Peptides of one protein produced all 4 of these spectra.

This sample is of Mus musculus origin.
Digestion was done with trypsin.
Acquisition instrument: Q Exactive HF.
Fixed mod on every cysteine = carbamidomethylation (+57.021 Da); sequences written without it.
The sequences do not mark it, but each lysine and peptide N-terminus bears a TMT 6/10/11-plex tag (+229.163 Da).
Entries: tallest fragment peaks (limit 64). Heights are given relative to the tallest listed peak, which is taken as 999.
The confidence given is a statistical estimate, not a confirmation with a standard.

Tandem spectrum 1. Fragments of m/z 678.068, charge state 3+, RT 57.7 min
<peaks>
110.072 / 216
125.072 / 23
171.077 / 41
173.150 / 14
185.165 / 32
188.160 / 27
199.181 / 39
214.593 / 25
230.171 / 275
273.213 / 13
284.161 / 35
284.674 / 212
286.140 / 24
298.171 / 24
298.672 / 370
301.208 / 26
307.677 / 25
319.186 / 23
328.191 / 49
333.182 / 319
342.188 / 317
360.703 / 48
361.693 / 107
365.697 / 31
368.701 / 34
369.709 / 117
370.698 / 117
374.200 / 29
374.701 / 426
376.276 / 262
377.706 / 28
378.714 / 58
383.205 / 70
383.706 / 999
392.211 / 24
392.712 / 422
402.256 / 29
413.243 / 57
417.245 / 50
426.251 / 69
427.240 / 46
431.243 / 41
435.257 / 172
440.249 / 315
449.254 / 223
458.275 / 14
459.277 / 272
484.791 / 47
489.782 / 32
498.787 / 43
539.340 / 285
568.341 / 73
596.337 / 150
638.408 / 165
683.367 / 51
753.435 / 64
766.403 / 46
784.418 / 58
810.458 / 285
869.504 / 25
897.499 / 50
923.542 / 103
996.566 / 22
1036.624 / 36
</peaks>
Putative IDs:
  ATGHSTLVLIGDVYK (prob. 99%)
Fragment matches: imm(H) at 110.072, whole tag at 230.171, a1 at 273.213, internal-IGD at 286.140, b4 2+ at 298.672, b1 at 301.208, b5-H2O 2+ at 333.182, b5 2+ at 342.188, y1 at 376.276, b6-H2O 2+ at 383.706, b6 2+ at 392.712, b2 at 402.256, b7-H2O 2+ at 440.249, b7 2+ at 449.254, b3 at 459.277, b8-H2O 2+ at 489.782, b8 2+ at 498.787, y2 at 539.340, a4 at 568.341, b4 at 596.337, y3 at 638.408, b5 at 683.367, y4 at 753.435, b6-H2O at 766.403, b6 at 784.418, y5 at 810.458, a7 at 869.504, b7 at 897.499, y6 at 923.542, b8 at 996.566, y7 at 1036.624

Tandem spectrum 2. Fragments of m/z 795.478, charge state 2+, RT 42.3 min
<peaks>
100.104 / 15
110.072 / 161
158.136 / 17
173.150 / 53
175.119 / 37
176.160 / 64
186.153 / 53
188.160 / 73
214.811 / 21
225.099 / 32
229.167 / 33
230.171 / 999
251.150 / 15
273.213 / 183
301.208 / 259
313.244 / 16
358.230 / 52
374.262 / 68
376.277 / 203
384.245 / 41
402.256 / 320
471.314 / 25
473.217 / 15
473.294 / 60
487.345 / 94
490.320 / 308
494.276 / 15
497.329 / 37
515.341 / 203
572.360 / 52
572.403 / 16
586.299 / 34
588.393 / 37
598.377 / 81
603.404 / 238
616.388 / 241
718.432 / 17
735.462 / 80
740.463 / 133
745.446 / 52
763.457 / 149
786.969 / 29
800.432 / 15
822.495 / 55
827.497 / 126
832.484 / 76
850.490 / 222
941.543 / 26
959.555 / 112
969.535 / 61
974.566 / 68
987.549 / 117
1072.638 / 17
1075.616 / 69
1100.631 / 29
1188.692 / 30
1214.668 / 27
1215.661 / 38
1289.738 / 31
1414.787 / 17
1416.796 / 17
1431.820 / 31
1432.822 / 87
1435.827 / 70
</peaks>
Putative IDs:
  ATLTFSHLNK (prob. 99%)
Fragment matches: imm(H) at 110.072, internal-SH at 225.099, whole tag at 230.171, internal-HL at 251.150, a1 at 273.213, b1 at 301.208, a2 at 374.262, y1 at 376.277, b2-H2O at 384.245, b2 at 402.256, internal-TFSH at 473.217, y2-NH3 at 473.294, a3 at 487.345, y2 at 490.320, b7 2+ at 494.276, b3-H2O at 497.329, b3 at 515.341, a4 at 588.393, b4-H2O at 598.377, y3 at 603.404, b4 at 616.388, a5 at 735.462, y4 at 740.463, b5-H2O at 745.446, b5 at 763.457, parent-NH3 2+ at 786.969, a6 at 822.495, y5 at 827.497, b6-H2O at 832.484, b6 at 850.490, a7 at 959.555, b7-H2O at 969.535, y6 at 974.566, b7 at 987.549, a8 at 1072.638, y7 at 1075.616, b8 at 1100.631, y8 at 1188.692, b9 at 1214.668, y9 at 1289.738

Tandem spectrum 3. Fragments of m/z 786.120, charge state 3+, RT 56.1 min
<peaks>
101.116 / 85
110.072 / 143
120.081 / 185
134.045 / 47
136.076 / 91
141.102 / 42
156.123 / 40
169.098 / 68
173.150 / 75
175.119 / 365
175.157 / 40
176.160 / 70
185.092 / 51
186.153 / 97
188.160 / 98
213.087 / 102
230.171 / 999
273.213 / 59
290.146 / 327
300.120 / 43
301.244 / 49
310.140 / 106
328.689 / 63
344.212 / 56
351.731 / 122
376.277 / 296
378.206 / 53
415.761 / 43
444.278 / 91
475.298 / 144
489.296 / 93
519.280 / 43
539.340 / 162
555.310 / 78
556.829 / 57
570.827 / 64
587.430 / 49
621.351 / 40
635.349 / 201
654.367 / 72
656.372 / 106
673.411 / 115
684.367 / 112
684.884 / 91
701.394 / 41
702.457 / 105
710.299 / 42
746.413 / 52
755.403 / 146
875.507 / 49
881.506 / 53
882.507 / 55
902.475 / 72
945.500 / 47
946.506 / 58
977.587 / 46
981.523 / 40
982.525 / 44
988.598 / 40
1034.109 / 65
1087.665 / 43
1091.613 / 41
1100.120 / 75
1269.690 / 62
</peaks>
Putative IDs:
  KDAGFYEVILKDDR (prob. 90%)
Fragment matches: imm(F) at 120.081, imm(Y) at 136.076, y1 at 175.119, whole tag at 230.171, y2 at 290.146, b2 2+ at 351.731, b4 2+ at 415.761, b5 2+ at 489.296, b6 2+ at 570.827, b1 at 587.430, b7 2+ at 635.349, b8 2+ at 684.884, b2 at 702.457, b5 at 977.587, y6 at 988.598, b12 2+ at 1034.109, y7 at 1087.665, b7 at 1269.690

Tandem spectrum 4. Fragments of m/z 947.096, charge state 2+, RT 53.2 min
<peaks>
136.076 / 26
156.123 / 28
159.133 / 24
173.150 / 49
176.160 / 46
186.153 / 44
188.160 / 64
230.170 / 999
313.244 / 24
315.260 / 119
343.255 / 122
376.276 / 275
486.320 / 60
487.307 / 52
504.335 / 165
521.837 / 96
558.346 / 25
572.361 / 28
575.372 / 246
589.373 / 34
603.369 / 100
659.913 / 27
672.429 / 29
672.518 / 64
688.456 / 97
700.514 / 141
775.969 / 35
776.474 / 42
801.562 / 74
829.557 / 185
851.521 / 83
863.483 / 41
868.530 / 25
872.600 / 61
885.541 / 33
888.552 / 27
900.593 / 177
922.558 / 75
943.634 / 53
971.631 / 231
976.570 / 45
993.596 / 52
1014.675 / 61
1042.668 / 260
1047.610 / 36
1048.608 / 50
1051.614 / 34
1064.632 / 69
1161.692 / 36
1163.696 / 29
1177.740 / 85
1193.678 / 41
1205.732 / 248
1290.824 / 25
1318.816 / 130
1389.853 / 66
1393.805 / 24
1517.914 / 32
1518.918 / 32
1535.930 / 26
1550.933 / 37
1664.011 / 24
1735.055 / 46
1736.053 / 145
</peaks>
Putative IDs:
  IKEAAAYIAQK (prob. 99%)
Fragment matches: imm(Y) at 136.076, whole tag at 230.170, a1 at 315.260, b1 at 343.255, y1 at 376.276, b5 2+ at 486.320, y2-NH3 at 487.307, y2 at 504.335, b6 2+ at 521.837, y3-NH3 at 558.346, y3 at 575.372, b7 2+ at 603.369, b8 2+ at 659.913, a2 at 672.518, y4 at 688.456, b2 at 700.514, y10 2+ at 775.969, y10 2+ 13C at 776.474, a3 at 801.562, b3 at 829.557, y5 at 851.521, a4 at 872.600, b4 at 900.593, y6 at 922.558, a5 at 943.634, b5 at 971.631, y7-NH3 at 976.570, y7 at 993.596, a6 at 1014.675, b6 at 1042.668, y8-NH3 at 1047.610, y8 at 1064.632, a7 at 1177.740, y9 at 1193.678, b7 at 1205.732, a8 at 1290.824, b8 at 1318.816, b9 at 1389.853, b10 at 1517.914, b10 13C at 1518.918, y10 at 1550.933

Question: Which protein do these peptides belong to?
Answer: Myomesin-1 (Myom1, Q62234).